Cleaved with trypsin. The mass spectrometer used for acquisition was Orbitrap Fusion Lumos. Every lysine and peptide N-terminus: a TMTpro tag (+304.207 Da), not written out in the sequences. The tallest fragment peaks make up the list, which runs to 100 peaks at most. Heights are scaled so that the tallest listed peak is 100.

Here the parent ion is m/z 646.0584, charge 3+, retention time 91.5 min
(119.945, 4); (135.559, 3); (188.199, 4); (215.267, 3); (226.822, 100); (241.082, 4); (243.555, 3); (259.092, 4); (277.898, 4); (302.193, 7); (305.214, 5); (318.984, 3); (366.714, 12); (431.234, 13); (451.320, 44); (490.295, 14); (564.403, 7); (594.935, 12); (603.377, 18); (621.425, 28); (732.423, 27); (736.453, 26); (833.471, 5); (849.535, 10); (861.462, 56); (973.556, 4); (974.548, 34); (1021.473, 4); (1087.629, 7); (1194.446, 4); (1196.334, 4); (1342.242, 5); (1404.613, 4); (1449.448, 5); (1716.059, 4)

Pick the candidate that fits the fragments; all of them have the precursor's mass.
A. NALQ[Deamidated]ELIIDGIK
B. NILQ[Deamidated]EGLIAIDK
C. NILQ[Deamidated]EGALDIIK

Answer: A
For the b and y ions, the match counts are 11 for A, 1 for B and 2 for C.

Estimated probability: 99%
Labelled peaks: internal Q[Deamidated]E-H2O at 241.082; internal Q[Deamidated]E at 259.092; whole tag at 305.214; y1 at 451.320; b2 at 490.295; y2 at 564.403; b3 at 603.377; y3 at 621.425; b4 at 732.423; y4 at 736.453; a5 at 833.471; y5 at 849.535; b5 at 861.462; b6 at 974.548; b7 at 1087.629